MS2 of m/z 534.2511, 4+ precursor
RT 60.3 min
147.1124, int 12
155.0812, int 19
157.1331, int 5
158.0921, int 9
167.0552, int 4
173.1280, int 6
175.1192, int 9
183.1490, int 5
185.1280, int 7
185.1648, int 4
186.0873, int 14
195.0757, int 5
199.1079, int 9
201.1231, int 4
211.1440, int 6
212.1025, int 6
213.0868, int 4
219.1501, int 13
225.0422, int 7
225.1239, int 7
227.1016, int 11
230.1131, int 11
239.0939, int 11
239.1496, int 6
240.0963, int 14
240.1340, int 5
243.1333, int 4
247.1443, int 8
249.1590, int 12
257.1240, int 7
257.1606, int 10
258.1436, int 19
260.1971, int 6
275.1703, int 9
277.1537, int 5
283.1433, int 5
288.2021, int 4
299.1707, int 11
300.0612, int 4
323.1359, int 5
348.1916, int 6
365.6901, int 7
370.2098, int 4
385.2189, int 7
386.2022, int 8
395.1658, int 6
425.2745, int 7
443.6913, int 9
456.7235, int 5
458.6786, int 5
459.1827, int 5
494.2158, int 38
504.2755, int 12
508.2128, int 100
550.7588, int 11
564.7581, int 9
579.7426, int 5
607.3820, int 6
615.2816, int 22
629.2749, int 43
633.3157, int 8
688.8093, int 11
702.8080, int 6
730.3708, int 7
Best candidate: VFYLGGNPEIEFPETQQK with a calcium ion in place of two protons (+37.947 Da); the site is not settled
ID confidence: 40%
Precursor neutral mass: 2132.975 Da
Annotated peaks: 147.11 [y1] | 275.17 [y2] | 504.28 [y4] | 633.32 [y5] | 730.37 [y6] | 365.69 [y6++] | 247.14 [b2] | 257.16 [y2-H2O] | 258.14 [y2-NH3] | 385.22 [y3-H2O] | 386.20 [y3-NH3] | 219.15 [a2]

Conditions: Cleavage enzyme: trypsin. The peptide ions were fragmented by HCD.